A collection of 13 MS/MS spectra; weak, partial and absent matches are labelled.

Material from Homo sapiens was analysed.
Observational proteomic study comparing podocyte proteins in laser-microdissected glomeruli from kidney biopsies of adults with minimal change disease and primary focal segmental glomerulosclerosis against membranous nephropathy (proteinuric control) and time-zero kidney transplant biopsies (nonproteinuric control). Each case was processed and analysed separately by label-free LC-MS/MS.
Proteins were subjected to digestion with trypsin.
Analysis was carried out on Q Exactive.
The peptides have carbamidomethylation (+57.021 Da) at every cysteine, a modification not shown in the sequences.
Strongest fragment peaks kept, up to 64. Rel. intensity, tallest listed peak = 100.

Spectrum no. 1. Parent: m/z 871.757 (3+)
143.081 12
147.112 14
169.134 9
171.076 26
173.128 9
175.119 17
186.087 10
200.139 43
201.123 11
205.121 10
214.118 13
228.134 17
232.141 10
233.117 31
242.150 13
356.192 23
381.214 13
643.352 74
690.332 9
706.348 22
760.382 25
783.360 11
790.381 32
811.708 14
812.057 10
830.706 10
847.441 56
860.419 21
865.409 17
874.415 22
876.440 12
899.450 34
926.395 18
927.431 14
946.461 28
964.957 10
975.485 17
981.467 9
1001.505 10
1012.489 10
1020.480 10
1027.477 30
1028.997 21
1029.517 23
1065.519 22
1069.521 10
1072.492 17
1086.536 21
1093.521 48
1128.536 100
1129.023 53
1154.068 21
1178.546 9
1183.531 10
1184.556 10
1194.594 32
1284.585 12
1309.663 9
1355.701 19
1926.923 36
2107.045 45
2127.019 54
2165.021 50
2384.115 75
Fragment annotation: y1 175.119 | a2 200.139 | b2 228.134 | b3 356.192 | y7 760.382 | b15^2 927.431 | y9 946.461 | b16-NH3^2 975.485 | y17-H2O^2 1020.480 | b17^2 1027.477 | y17^2 1029.517 | y10 1093.521 | b20-H2O^2 1154.068 | y20-H2O^2 1184.556 | b18-H2O 2165.021
Proposed peptides:
1) NLQEAEEWYKSK(me)FADLSEAANR | speculative, 10%
2) NLQEAEEWYK(me)SKFADLSEAANR | speculative, 10%
3) something unlisted | fair, 80%
The site of the modification is ambiguous.
Measured neutral mass: 2612.249 Da

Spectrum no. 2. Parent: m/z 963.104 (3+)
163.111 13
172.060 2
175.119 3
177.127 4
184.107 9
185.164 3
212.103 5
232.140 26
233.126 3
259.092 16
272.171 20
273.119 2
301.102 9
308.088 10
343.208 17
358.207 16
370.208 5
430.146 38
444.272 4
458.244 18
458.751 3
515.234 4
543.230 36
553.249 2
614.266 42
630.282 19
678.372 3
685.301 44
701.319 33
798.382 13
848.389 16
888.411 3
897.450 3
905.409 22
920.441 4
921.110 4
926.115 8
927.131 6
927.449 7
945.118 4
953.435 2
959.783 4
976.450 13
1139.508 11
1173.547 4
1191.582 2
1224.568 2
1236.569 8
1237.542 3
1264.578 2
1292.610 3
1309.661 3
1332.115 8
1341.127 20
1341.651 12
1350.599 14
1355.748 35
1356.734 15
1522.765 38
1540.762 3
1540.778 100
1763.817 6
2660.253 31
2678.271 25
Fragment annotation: y1 175.119 | y2 272.171 | y3 343.208 | y6 630.282 | y7 701.319 | y8 848.389 | y9 905.409 | y10 976.450 | y23-NH3^2 1139.508 | y12 1264.578
Proposed peptides:
1) MDDDIAALVVDNGSGM(ox)CKAGFAGDDAPR at M+3 | fair, 75%
2) M(ox)DDDIAALVVDNGSGMCKAGFAGDDAPR at M+3 | speculative, 10%
3) something unlisted | speculative, 15%
The site of the modification is ambiguous.
Measured neutral mass: 2886.290 Da (M+3 peak)

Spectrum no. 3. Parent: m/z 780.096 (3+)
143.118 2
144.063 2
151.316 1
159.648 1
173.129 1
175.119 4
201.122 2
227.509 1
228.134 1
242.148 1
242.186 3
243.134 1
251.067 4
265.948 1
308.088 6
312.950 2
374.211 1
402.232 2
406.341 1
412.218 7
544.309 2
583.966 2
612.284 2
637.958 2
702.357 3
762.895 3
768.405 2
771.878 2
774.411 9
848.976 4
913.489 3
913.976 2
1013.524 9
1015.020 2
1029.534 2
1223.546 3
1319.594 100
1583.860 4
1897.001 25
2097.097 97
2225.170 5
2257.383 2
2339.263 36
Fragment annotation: y1 175.119 | int. LQ 242.148 | b2 242.186 | int. EL 243.134 | y3 374.211 | y6 702.357 | precursor-NH3^3 774.411 | y14^2 848.976 | y15^2 913.489 | y17^2 1013.524 | y13 1583.860 | y16 1897.001 | y18 2097.097 | y19 2225.170
Proposed peptides:
1) LKAEAELLQQQK(me)ELAQEQAR | tentative, 60%
2) LKAEAELLQQQKE(me)LAQEQAR | speculative, 20%
3) something unlisted | speculative, 20%
The site of the modification is ambiguous.
Measured neutral mass: 2337.266 Da

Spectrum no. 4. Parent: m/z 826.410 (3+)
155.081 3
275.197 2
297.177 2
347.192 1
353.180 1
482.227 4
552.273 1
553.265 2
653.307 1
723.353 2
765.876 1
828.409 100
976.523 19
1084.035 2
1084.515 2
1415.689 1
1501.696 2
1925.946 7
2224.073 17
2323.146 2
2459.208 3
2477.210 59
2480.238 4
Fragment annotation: b2 155.081 | b7 552.273 | y16^2 765.876 | y10 976.523 | y23^2 1084.035 | y15 1415.689 | b17 1501.696 | y20 1925.946 | y24 2224.073 | y25 2323.146 | precursor 2477.210
Proposed peptides:
1) GPVGPSGPP(ox)GKDGTSGHP(ox)GPIGPP(ox)GPR | speculative, 25%
2) something unlisted | fair, 75%
Measured neutral mass: 2476.208 Da

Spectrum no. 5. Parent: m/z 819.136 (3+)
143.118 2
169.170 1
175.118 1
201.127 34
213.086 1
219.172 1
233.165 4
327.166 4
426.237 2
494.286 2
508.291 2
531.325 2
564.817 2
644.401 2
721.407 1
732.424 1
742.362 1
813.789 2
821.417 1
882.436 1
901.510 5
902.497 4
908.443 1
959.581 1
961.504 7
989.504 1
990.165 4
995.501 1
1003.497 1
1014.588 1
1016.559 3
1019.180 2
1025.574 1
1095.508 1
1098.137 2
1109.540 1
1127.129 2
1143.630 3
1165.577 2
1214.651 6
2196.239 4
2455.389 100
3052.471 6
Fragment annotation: a2 233.165 | b8^2 508.291 | y5 531.325 | b9^2 564.817 | y6 644.401 | b12^2 721.407 | b6-H2O 742.362 | y8 901.510 | y9 1014.588 | b17-NH3^2 1025.574 | y19^2 1098.137 | y10 1143.630 | y11 1214.651 | precursor 2455.389
Proposed peptides:
1) FLEQQNK(me)ILLAELEQLK(me)GQGK | speculative, 15%
2) FLEQQNK(me)ILLAELEQLKGQGK(me) | speculative, 10%
3) FLE(me)QQNKILLAELEQLK(me)GQGK | speculative, 5%
4) something unlisted | fair, 70%
The site of the modification is ambiguous.
Measured neutral mass: 2454.386 Da

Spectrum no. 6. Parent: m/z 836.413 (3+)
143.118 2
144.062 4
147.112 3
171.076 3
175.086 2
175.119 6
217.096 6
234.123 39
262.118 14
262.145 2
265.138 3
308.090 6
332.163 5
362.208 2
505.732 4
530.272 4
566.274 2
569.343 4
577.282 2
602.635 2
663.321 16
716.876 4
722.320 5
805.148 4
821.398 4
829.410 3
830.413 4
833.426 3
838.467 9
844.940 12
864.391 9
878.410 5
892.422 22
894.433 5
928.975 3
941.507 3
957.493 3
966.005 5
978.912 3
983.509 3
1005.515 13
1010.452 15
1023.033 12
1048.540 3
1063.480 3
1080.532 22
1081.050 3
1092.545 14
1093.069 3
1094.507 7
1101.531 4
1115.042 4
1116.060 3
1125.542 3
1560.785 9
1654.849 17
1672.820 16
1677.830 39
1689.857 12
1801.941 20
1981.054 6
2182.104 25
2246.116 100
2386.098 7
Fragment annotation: y1 175.119 | a2 234.123 | b2 262.118 | y6 722.320 | precursor-H2O^3 830.413 | y15^2 844.940 | y8 892.422 | b17^2 957.493 | y9 1005.515 | b20-NH3^2 1101.531 | y20-NH3^2 1115.042 | y14 1560.785 | b15 1672.820 | y16 1801.941 | y20-CH4SO 2182.104 | y20 2246.116
Proposed peptides:
1) NFSDNQLQE(me)GK(me)NVIGLQM(ox)GTNR | speculative, 35%
2) something unlisted | fair, 65%
Measured neutral mass: 2506.217 Da

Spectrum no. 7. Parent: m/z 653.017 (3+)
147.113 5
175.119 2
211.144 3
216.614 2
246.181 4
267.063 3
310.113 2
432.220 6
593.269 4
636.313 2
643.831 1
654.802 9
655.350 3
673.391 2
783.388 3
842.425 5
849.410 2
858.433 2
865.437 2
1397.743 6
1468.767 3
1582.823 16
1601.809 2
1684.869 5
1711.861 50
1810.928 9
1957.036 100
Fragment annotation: y1 147.113 | b2-NH3 211.144 | y2 246.181 | y6 673.391 | b14-NH3^2 783.388 | y8-NH3 842.425 | y15^2 865.437 | b12 1397.743 | b13 1468.767 | b14 1582.823 | y14 1601.809 | b15 1711.861 | b16 1810.928 | precursor 1957.036
Proposed peptides:
1) AK(me2)QTLENERGELANEVK | good, 85%
2) something unlisted | speculative, 15%
Mods: dimethylation on K2
Monoisotopic mass: 1956.0276 Da
Measured neutral mass: 1956.029 Da

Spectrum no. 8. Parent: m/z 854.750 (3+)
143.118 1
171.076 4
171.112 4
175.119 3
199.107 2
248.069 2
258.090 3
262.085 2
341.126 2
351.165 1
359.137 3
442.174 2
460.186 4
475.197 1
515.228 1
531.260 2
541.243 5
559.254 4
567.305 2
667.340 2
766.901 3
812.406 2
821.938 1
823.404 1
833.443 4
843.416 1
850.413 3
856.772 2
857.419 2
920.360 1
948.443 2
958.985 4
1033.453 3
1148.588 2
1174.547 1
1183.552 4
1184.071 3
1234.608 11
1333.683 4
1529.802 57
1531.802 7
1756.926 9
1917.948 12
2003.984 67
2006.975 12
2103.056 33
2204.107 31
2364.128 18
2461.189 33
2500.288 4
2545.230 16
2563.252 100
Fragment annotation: a2 171.112 | y1 175.119 | b2 199.107 | int. SC 248.069 | int. PC 258.090 | int. CT 262.085 | b3-H2O 341.126 | b3 359.137 | b4-H2O 442.174 | b4 460.186 | int. SCNI 475.197 | a5 531.260 | b5-H2O 541.243 | b5 559.254 | y11^2 667.340 | y14^2 821.938 | b8 920.360 | y7 948.443 | y16^2 958.985 | b9 1033.453 | y10 1234.608 | y11 1333.683 | y13 1529.802 | y15 1756.926 | y17 2003.984 | y18 2103.056 | y19 2204.107 | y20 2364.128 | y21 2461.189
Proposed peptides:
1) TPCTVSCNIPVVSGK(me)ECEEIIR | fair, 80%
2) something unlisted | speculative, 20%
Measured neutral mass: 2561.228 Da

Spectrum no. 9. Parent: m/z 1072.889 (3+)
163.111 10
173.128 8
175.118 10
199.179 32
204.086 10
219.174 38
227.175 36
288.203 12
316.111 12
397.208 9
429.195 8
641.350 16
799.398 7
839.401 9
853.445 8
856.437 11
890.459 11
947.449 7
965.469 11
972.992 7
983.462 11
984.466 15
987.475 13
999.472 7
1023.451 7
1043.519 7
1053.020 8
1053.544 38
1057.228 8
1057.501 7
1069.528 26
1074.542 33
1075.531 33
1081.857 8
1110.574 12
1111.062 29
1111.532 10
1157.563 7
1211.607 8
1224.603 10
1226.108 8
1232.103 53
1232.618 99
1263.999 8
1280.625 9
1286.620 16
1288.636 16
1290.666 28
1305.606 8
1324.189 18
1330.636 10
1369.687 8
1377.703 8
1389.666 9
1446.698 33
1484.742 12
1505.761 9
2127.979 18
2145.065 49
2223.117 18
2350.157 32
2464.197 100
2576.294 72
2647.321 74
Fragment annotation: y1 175.118 | a2 199.179 | b2 227.175 | int. DEA 316.111 | int. DEAI 429.195 | b6 641.350 | y14^2 853.445 | b20-H2O^2 1074.542 | y19^2 1110.574 | y21^2 1232.103 | y22^2 1288.636 | y10 1290.666 | y23^2 1324.189 | y12 1505.761 | y22 2576.294 | y23 2647.321
Proposed peptides:
1) LIVDEAINEDNSVVSLSQPK(me)MDELQLFR | speculative, 20%
2) LIVDEAINEDNSVVSLSQPKMDE(me)LQLFR | speculative, 5%
3) LIVDEAINEDNSVVSLSQPKMD(me)ELQLFR | speculative, 5%
4) something unlisted | fair, 70%
The site of the modification is ambiguous.
Measured neutral mass: 3215.645 Da

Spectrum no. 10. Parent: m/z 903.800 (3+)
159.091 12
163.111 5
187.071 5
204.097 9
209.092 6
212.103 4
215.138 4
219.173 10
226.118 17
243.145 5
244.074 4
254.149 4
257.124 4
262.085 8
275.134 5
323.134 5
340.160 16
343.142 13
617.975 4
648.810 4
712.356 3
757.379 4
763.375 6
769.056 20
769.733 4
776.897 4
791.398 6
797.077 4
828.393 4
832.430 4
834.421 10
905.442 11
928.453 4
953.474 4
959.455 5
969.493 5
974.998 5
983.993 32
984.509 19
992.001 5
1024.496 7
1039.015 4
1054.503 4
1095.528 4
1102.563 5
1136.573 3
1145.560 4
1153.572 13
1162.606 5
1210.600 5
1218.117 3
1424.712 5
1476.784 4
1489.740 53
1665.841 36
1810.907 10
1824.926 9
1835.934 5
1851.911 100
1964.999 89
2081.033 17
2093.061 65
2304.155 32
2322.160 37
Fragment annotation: immonium W 159.091 | y2-NH3 187.071 | y2 204.097 | int. TI 215.138 | b2-NH3 226.118 | b2 243.145 | int. PGV 254.149 | y3-H2O 257.124 | y3 275.134 | b20^2 1218.117 | b14 1665.841 | b15 1851.911 | b16 1964.999 | b17 2093.061 | b19-H2O 2304.155 | b19 2322.160
Proposed peptides:
1) NKPGVYTK(me2)VCNYVNWIQQTIAAN | speculative, 25%
2) something unlisted | fair, 75%
Measured neutral mass: 2708.378 Da

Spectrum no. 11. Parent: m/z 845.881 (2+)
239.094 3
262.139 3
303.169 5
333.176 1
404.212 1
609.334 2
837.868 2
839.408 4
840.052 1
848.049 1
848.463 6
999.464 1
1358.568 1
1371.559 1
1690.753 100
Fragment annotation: y2 262.139 | b2-NH3 303.169 | y3 333.176 | y4 404.212 | b5 609.334 | b8 999.464 | b11 1358.568 | y12 1371.559 | precursor 1690.753
Proposed peptides:
1) YK(me2)AAFTECCQAADK | tentative, 40%
2) something unlisted | tentative, 60%
Measured neutral mass: 1689.747 Da

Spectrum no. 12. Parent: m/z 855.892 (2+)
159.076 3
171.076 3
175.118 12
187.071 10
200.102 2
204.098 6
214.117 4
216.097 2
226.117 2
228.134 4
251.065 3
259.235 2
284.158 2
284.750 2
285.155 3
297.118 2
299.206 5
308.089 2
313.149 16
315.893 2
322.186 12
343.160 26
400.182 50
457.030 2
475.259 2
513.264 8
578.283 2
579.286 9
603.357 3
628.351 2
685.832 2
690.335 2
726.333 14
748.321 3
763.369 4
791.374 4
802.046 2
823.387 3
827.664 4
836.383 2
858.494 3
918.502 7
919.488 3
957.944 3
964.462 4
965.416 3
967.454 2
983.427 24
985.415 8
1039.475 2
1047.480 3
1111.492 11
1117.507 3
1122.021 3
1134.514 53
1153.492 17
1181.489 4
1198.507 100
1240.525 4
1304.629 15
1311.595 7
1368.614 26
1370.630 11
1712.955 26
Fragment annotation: a2 159.076 | y1 175.118 | b2 187.071 | int. K(fo)G 214.117 | int. SQ 216.097 | int. AK(fo) 228.134 | int. AK(fo)G 285.155 | y2 322.186 | b3 343.160 | b4 400.182 | b5 513.264 | y4 579.286 | y7-H2O 965.416 | b9-H2O 967.454 | y7 983.427 | y8-CH4SO 1047.480 | y8 1111.492 | y9-CH4SO 1134.514 | y9-NH3 1181.489 | y9 1198.507 | y10 1311.595 | y11 1368.614
Proposed peptides:
1) DAK(fo)GISQEQM(ox)QEFR | good, 90%
Mods: formylation on K3 and oxidation on M10
Monoisotopic mass: 1709.7679 Da
Measured neutral mass: 1709.769 Da

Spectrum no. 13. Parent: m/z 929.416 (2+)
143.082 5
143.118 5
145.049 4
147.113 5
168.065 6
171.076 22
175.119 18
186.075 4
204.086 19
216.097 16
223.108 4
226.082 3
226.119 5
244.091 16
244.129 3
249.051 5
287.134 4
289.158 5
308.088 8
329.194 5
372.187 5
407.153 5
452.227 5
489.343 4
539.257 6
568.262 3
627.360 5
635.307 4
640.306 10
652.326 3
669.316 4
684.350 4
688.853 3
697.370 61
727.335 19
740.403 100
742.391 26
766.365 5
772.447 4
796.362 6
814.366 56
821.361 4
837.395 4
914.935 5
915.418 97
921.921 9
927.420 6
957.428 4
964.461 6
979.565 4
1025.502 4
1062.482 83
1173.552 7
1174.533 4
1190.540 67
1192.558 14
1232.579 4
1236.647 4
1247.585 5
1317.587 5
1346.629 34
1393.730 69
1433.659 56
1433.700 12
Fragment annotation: y1 175.119 | int. SK(fo)-H2O 226.119 | b3-H2O 244.091 | int. SK(fo) 244.129 | y2 289.158 | int. SK(fo)Q 372.187 | b4-H2O 407.153 | y3 452.227 | y4 539.257 | y5 640.306 | y6 727.335 | y7 814.366 | y8 915.418 | y9 1062.482 | y10 1190.540 | y11 1346.629 | y12 1433.659
Proposed peptides:
1) SSSYSK(fo)QFTSSTSYNR | good, 90%
Mods: formylation on K6
Monoisotopic mass: 1856.8177 Da
Measured neutral mass: 1856.817 Da